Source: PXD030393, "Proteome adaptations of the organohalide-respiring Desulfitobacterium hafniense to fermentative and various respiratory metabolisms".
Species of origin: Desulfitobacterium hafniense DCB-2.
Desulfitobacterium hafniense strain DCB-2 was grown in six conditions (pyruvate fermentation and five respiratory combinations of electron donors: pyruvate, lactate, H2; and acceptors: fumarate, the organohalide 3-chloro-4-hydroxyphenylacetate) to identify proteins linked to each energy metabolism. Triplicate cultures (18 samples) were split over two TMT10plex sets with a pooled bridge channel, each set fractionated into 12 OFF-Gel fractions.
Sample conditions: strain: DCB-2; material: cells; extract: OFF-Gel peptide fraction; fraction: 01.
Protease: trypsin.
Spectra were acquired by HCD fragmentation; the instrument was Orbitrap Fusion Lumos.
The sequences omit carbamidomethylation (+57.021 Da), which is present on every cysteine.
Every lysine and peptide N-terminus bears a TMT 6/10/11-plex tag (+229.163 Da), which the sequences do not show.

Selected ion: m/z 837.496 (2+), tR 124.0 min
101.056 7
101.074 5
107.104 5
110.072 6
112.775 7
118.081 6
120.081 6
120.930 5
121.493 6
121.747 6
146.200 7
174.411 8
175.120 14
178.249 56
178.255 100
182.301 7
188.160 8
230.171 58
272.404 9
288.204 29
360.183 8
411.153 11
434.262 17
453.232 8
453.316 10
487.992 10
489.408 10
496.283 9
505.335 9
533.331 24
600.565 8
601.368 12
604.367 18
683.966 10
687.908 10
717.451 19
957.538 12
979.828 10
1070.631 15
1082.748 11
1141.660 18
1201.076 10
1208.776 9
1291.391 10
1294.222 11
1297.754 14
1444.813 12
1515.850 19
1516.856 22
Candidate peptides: {"FGVALLNEALELR": 0.99}
Formula: C74[13C]4H129N18[15N]O21 | Explained intensity: 37% | Bonds covered: 8 of 12 | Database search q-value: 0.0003 | Protein: Alanine racemase (Dhaf_1342, B8G280) | Species: Desulfitobacterium hafniense | Order not shown by the fragments: L6-E8, A9-E11
Identified fragments:
101.056 7 none
101.074 5 none
107.104 5 none
110.072 6 none
112.775 7 none
118.081 6 none
120.081 6 imm. F
120.930 5 none
121.493 6 none
121.747 6 none
146.200 7 none
174.411 8 none
175.120 14 y(1)
178.249 56 none
178.255 100 none
182.301 7 none
188.160 8 none
230.171 58 whole tag
272.404 9 none
288.204 29 y(2)
360.183 8 none
411.153 11 none
434.262 17 b(2)
453.232 8 none
453.316 10 none
487.992 10 none
489.408 10 none
496.283 9 none
505.335 9 a(3)
533.331 24 b(3)
600.565 8 none
601.368 12 y(5)
604.367 18 b(4)
683.966 10 none
687.908 10 none
717.451 19 b(5)
957.538 12 y(8)
979.828 10 none
1070.631 15 y(9)
1082.748 11 none
1141.660 18 y(10)
1201.076 10 none
1208.776 9 none
1291.391 10 none
1294.222 11 none
1297.754 14 y(12)
1444.813 12 none
1515.850 19 none
1516.856 22 none